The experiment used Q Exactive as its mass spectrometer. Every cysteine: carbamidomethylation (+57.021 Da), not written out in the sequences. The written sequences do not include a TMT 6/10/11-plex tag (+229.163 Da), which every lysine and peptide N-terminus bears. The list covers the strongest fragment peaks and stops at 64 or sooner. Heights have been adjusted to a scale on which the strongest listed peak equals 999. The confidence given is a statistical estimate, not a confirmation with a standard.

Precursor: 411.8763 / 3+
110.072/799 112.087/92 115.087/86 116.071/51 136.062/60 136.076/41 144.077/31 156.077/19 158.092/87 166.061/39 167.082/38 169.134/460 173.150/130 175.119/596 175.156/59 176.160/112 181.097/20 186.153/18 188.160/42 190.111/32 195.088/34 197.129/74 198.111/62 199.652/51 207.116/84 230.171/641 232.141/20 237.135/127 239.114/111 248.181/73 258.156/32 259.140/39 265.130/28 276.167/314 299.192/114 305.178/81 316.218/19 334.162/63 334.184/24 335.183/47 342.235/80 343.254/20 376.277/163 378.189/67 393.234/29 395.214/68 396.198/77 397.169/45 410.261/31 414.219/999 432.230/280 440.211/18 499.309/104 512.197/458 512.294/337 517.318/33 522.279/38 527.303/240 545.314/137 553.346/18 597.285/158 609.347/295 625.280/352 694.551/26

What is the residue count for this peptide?
8 amino acid residues.

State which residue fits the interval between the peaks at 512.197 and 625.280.
The peaks are 113.083 apart, matching leucine or isoleucine (L/I) with residue mass 113.084.

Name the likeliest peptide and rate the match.
S[Phospho]DLPVHTR
Confidence: confident, 99%

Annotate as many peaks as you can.
ion	m/z
imm. H	110.072
imm. R-NH3	112.087
y1-NH3	158.092
int(PV-CO)	169.134
y1	175.119
int(PV)	197.129
y3-H2O++	198.111
y3++	207.116
intact tag	230.171
int(VH)	237.135
int(HT)	239.114
y2-H2O	258.156
y2-NH3	259.140
y2	276.167
y5++	305.178
int(PVH)	334.184
y3-H2O	395.214
y3-NH3	396.198
b1	397.169
b2-H3PO4	414.219
b2	512.197
y4	512.294
b3-H3PO4	527.303
a3	597.285
y5	609.347
b3	625.280

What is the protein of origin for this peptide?
Centrosomal protein of 170 kDa protein B (CEP170B, Q9Y4F5), residues 340 to 347.

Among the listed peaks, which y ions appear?
y1, y2, y3, y4 and y5.

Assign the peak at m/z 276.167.
m/z 276.167 is labelled y2, which refers to the last 2 residues (TR), charge 1+.